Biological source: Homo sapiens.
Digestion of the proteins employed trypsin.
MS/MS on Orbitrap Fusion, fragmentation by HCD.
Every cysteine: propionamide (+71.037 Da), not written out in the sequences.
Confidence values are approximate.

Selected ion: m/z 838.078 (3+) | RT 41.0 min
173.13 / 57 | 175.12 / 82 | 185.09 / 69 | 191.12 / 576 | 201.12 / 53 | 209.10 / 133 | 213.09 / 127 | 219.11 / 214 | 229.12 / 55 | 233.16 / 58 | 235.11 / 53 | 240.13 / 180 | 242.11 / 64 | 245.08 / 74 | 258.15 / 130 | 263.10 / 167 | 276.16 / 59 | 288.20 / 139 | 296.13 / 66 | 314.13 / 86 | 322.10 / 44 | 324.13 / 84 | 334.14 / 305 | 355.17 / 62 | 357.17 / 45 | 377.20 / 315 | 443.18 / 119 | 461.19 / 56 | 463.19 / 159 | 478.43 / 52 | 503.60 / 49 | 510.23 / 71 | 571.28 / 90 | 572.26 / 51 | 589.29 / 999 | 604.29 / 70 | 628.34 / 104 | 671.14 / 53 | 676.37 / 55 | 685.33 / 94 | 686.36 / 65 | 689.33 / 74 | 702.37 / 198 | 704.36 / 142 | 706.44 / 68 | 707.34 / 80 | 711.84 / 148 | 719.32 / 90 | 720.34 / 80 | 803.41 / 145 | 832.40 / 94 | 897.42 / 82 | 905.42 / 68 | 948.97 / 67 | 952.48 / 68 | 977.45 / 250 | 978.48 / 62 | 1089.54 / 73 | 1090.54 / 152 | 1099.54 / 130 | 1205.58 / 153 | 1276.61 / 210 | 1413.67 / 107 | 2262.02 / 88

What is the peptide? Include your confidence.
AFDEKLFTFHADICTLPDTEK - 99%

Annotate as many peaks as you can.
m/z 185.09: int PD-CO
m/z 191.12: a2
m/z 201.12: int DI-CO
m/z 209.10: int HA
m/z 213.09: int PD
m/z 219.11: b2
m/z 229.12: int DI
m/z 235.11: int FD-CO
m/z 245.08: int DE
m/z 258.15: y2-H2O
m/z 263.10: int FD
m/z 276.16: y2
m/z 296.13: int PDT-H2O
m/z 314.13: int PDT
m/z 324.13: int HAD
m/z 334.14: b3
m/z 377.20: y3
m/z 443.18: int PDTE
m/z 463.19: b4
m/z 571.28: y5-H2O
m/z 572.26: y5-NH3
m/z 589.29: y5
m/z 676.37: a6
m/z 685.33: y6-NH3
m/z 686.36: b6-H2O
m/z 702.37: y6
m/z 704.36: b6
m/z 707.34: y12++
m/z 711.84: b12++
m/z 803.41: y7
m/z 832.40: prec-NH3+++
m/z 897.42: b15-NH3++
m/z 952.48: b8
m/z 977.45: y8
m/z 1090.54: y9
m/z 1099.54: b9
m/z 1205.58: y10
m/z 1276.61: y11
m/z 1413.67: y12

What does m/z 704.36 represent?
That peak, m/z 704.36, is b6: the first 6 residues (AFDEKL), charge 1+.

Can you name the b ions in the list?
b2, b3, b4, b6, b8, b9 and b12.

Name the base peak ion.
The peak at m/z 589.29 is assigned to y5, which represents the last 5 residues (PDTEK), charge 1+.